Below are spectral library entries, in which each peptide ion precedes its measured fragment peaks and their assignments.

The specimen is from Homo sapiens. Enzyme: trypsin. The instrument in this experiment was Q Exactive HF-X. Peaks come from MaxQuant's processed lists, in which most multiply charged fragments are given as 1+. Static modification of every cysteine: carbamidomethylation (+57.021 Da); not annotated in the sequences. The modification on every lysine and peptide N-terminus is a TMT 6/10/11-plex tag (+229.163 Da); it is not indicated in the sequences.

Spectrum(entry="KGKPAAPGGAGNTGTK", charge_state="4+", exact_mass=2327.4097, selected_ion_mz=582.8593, mz_values=[1164.568, 246.156, 920.424, 1240.834, 1007.442, 919.422, 1451.930, 230.170, 1579.989, 534.345, 707.342, 1694.031, 547.311, 175.119, 1522.967, 1010.451, 1212.839, 416.271, 1169.797, 376.275, 1494.973, 1730.035, 317.202, 477.323, 1394.908, 679.347, 1100.751, 229.130, 635.392, 1001.706, 2311.391, 1141.802, 441.209, 158.092, 213.087, 1627.980, 388.276, 1590.920, 1666.035, 1146.557, 133.043, 617.382, 1649.010, 749.306, 847.436, 848.375, 936.409, 516.334, 1572.911, 616.334, 1100.656, 1423.935, 1575.918, 114.066, 112.087, 1593.925, 289.207, 935.406, 458.236, 2154.274, 2266.370, 373.118, 519.316, 618.267], intensity_values=[100, 77, 21, 20, 17, 17, 15, 13, 13, 13, 12, 12, 12, 11, 10, 9, 9, 8, 8, 8, 7, 6, 6, 5, 5, 5, 4, 4, 4, 4, 4, 3, 3, 3, 3, 3, 3, 3, 2, 2, 2, 2, 2, 2, 2, 2, 2, 2, 2, 2, 2, 2, 2, 2, 2, 2, 2, 1, 1, 1, 1, 1, 1, 1], ion=["", "", "", "b6", "", "", "b9", "cleaved tag", "b11", "y3", "", "b12", "", "", "b10", "", "a6", "", "b5", "y1", "a10", "", "", "y2", "b8", "", "", "", "y4", "b3", "", "a5", "", "", "", "", "", "", "a12", "", "", "y4-H2O", "", "", "", "", "", "y3-H2O", "", "", "", "a9", "", "", "", "", "", "", "", "", "", "", "", ""])
How sure: very high

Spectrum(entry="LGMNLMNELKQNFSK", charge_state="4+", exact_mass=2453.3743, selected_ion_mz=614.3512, mz_values=[872.512, 645.360, 230.170, 871.510, 629.382, 110.071, 1565.906, 758.443, 376.275, 1114.637, 742.465, 102.055, 210.025, 104.053, 463.308, 985.597, 572.361, 1322.824, 225.160, 1209.738, 159.092, 531.317, 248.180, 243.134, 120.081, 730.447, 1451.863, 843.513, 215.139, 175.119, 489.360, 610.376, 197.128, 400.276, 322.176, 136.076, 343.253, 515.302, 889.482, 852.478, 253.154, 586.376, 553.633, 586.340, 1548.885, 715.476, 340.187, 425.262, 286.139, 1433.840, 1209.663, 724.419, 330.270, 226.082, 684.033, 229.119, 786.475, 444.302, 188.159, 447.314, 402.061, 171.113, 513.335, 113.115], intensity_values=[100, 53, 45, 37, 33, 28, 28, 26, 24, 22, 22, 21, 18, 17, 17, 16, 14, 13, 13, 13, 13, 12, 12, 11, 10, 10, 9, 9, 7, 7, 7, 7, 6, 6, 6, 5, 5, 5, 4, 4, 4, 4, 4, 4, 4, 4, 4, 4, 4, 4, 3, 3, 3, 3, 3, 3, 3, 3, 3, 3, 3, 3, 2, 2], ion=["", "b4", "cleaved tag", "", "", "", "y9", "b5", "y1", "", "", "imm. E", "", "imm. M", "y2", "", "", "y7", "", "y6", "", "b3", "", "", "imm. F", "a5", "y8", "", "", "", "", "y3", "", "b2", "", "", "b1", "", "b6", "y5", "", "", "", "", "y9-NH3", "", "", "", "", "y8-H2O", "", "y4", "", "", "", "", "", "", "", "", "", "", "", ""])
How sure: very high

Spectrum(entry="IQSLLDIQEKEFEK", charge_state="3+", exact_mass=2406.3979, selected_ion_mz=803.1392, mz_values=[2407.402, 230.170, 2251.279, 376.275, 899.541, 1508.873, 110.071, 343.254, 2233.251, 1566.831, 315.259, 175.119, 213.070, 2032.134, 120.081, 173.150, 248.181, 471.312, 2178.234, 1138.688, 2048.137, 136.076, 671.430, 2390.382, 558.345, 1338.878, 329.238, 550.340, 652.390, 860.464, 1937.103, 176.160, 797.125, 1623.900, 1267.731, 1077.564, 301.243, 1395.789, 2065.157, 188.160, 159.092, 868.994, 900.631, 960.578, 186.153, 505.318, 101.071, 766.404, 242.150, 843.452, 1626.983, 175.156, 227.103, 643.434, 288.203, 784.512, 489.360, 235.119, 1468.926, 156.123, 213.079, 689.476, 781.429, 367.232], intensity_values=[100, 53, 48, 15, 10, 10, 9, 9, 9, 7, 7, 6, 6, 5, 5, 5, 5, 5, 5, 5, 4, 4, 4, 4, 4, 4, 4, 3, 3, 3, 3, 3, 3, 3, 3, 3, 3, 3, 2, 2, 2, 2, 2, 2, 2, 2, 2, 2, 2, 2, 2, 2, 2, 2, 2, 2, 2, 2, 2, 2, 2, 2, 2, 2], ion=["p", "cleaved tag", "", "y1", "b6", "y8", "", "b1", "", "", "a1", "", "", "b13", "imm. F", "", "", "b2", "", "y5", "y13-NH3", "", "b4", "", "b3", "", "", "", "y3", "", "y12", "", "", "y9", "y6", "", "", "y7", "y13", "", "", "y10^2", "", "", "", "y2", "imm. Q", "", "", "", "b10", "", "", "a4", "", "b5", "", "", "", "", "", "", "y4", ""])
How sure: very high